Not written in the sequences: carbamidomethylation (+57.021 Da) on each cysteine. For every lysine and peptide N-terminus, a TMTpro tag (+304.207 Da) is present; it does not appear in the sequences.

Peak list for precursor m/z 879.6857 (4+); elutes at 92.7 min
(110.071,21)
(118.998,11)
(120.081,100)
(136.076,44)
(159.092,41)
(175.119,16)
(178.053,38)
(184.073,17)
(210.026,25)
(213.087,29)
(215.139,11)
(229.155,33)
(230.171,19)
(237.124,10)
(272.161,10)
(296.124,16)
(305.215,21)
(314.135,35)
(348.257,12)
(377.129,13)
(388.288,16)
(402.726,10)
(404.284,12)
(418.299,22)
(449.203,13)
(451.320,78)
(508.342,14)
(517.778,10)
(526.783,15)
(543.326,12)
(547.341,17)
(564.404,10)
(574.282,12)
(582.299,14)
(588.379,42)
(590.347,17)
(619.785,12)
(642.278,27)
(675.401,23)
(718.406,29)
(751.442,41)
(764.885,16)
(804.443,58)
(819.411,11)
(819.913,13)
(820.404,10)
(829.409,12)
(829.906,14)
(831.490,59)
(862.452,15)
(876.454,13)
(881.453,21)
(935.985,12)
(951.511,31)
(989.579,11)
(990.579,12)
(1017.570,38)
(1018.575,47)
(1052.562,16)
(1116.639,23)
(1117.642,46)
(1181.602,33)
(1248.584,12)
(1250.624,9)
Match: LEQEFTECFSAIVEGDSFEEIYHK (0.99)
Modifications: only the fixed ones; Intensity explained: 41%; From protein: Disks large homolog 4 (Dlg4, Q62108); Location: 680-703; Precursor neutral mass: 3514.714 Da; Order not shown by the fragments: C8-V13, G15-I21
Peaks accounted for:
| m/z | ion |
|---|---|
| 110.07 | imm(H) |
| 120.08 | imm(F) |
| 136.08 | imm(Y) |
| 272.16 | internal-SAI |
| 305.22 | intact tag |
| 418.30 | b(1) |
| 451.32 | y(1) |
| 547.34 | b(2) |
| 588.38 | y(2) |
| 675.40 | b(3) |
| 751.44 | y(3) |
| 764.89 | y(10)^2+ |
| 804.44 | b(4) |
| 820.40 | y(11)-H2O^2+ |
| 829.41 | y(11)^2+ |
| 829.91 | y(11)^2+ iso1 |
| 951.51 | b(5) |
| 1052.56 | b(6) |
| 1181.60 | b(7) |

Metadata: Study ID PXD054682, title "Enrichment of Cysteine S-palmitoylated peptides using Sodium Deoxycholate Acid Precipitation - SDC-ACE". Organisms in this study: Acyrthosiphon pisum and Mus musculus. Recorded for this sample: material: tissue membrane protein fraction (pooled TMT mix of six tissues); tmt channels: kidney, heart, brain, liver, brown adipose tissue, white adipose tissue (2 replicates each), tissue mixture; extract: SDC-ACE enriched de-palmitoylated peptides; method: TMTpro labelling, high pH RP fractionation, Orbitrap Exploris 480, HCD; fraction: high pH fraction 05. Cleaved with trypsin. Spectra were acquired by HCD fragmentation.